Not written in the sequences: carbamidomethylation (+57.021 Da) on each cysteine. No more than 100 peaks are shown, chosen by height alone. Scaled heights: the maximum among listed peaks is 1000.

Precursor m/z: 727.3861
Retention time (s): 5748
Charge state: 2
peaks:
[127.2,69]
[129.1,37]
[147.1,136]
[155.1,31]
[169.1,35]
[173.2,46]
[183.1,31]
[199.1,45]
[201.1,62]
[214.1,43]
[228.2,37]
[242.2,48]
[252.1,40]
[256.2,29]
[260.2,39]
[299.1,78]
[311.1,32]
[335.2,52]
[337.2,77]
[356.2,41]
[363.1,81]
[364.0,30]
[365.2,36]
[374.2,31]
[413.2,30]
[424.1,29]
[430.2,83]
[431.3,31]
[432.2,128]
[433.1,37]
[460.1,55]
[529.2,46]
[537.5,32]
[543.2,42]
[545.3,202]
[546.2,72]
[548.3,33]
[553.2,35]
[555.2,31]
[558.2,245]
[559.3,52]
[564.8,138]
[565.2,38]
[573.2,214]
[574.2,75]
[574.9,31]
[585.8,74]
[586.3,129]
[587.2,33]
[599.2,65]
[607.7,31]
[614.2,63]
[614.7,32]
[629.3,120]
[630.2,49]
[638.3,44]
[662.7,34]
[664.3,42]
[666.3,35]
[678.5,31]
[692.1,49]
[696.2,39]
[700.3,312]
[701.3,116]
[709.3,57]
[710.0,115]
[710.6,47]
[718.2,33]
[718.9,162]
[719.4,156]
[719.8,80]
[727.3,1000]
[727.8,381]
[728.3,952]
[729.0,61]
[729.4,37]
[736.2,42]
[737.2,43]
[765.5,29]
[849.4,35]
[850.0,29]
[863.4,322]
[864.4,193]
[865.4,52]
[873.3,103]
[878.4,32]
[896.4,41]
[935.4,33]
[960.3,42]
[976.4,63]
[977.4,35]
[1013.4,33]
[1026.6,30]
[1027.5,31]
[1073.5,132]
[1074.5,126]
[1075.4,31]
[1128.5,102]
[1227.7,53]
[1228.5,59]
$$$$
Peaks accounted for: 147.1: y1 +K; 260.2: y2 +L; 374.2: y3 +N; 558.2: y5 +PS; 629.3: y6 +A; 700.3: y7 +A; 863.4: y8 +Y; 432.2: y8²⁺; 1073.5: y10 +PL; 586.3: y11²⁺ +P; 1227.7: y12 +G; 614.2: y12²⁺; 896.4: b9; 129.1: y1-H2O; 356.2: y3-H2O; 363.1: b4-H2O; 460.1: b5-H2O; 573.2: b6-H2O; 736.2: b7-H2O; 878.4: b9-H2O; 199.1: a2; 256.2: a3; 718.2: precursor-H2O²⁺; 559.3: y5 isotope; 574.2: b6-H2O isotope; 630.2: y6 isotope; 701.3: y7 isotope; 864.4: y8 isotope
Candidates, best first: {"EPGPPLYAAPSNLK": "99%"}
Elemental formula: C67H104N16O20
Explained intensity: 32%
From protein: Embryonal Fyn-associated substrate (Efs, Q64355)
Neutral mass: 1452.758 Da

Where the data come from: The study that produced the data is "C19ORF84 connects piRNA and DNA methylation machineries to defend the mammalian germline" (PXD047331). The sample derives from Mus musculus. Protein cleavage by trypsin. MS/MS on Orbitrap Fusion Lumos, fragmentation by HCD. Fragment tolerance: 0.5 m/z.